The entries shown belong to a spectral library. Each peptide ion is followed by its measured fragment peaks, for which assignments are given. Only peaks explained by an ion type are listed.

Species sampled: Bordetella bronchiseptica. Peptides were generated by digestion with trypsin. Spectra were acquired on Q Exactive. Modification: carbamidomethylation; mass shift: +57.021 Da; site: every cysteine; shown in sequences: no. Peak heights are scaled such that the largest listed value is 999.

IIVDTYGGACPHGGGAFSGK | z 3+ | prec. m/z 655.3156
110.0719 : 86 Imm-H
120.0813 : 89 Imm-F
129.1027 : 167 y1-H2O
130.0863 : 72 y1-NH3
133.0434 : 83 Imm-C(cam)
136.0760 : 271 Imm-Y
147.1131 : 113 y1
186.1246 : 45 y2-H2O
187.1078 : 49 y2-NH3
189.0870 : 37 int. DT-CO
199.1808 : 999 a2
204.1345 : 147 y2
215.1026 : 115 int. VD
217.0822 : 66 int. DT
227.1755 : 458 b2
291.1667 : 148 y3
298.1411 : 64 int. VDT-H2O
316.1512 : 85 int. VDT
438.2357 : 45 y4
623.3204 : 37 y7
630.2847 : 112 y14++
680.3375 : 177 y8
711.8155 : 71 y15++
817.3969 : 91 y9
819.8578 : 38 y17++
914.4501 : 269 y10
1074.4779 : 45 y11
1202.5348 : 48 y13
1259.5605 : 115 y14
Probability: 0.99

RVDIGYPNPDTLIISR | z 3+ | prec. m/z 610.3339
120.0809 : 161 b2-NH3++
136.0758 : 875 Imm-Y
173.1282 : 182 int. IS-CO
175.1190 : 287 y1
184.1082 : 92 int. PN-CO
185.0923 : 115 int. PD-CO
201.1230 : 135 int. IS
212.1028 : 491 int. PN
213.0872 : 208 int. PD
215.1391 : 97 int. TL
262.1505 : 108 y2
296.1247 : 100 int. PDT-H2O
314.1331 : 98 int. PDT
371.2037 : 232 b3
375.2339 : 256 y3
488.3206 : 351 y4
541.3082 : 525 b5
601.4021 : 165 y5
676.3780 : 683 a6
702.4529 : 358 y6
704.3707 : 999 b6
817.4756 : 167 y7
896.5150 : 106 y8-H2O
914.5313 : 637 y8
Probability: 0.99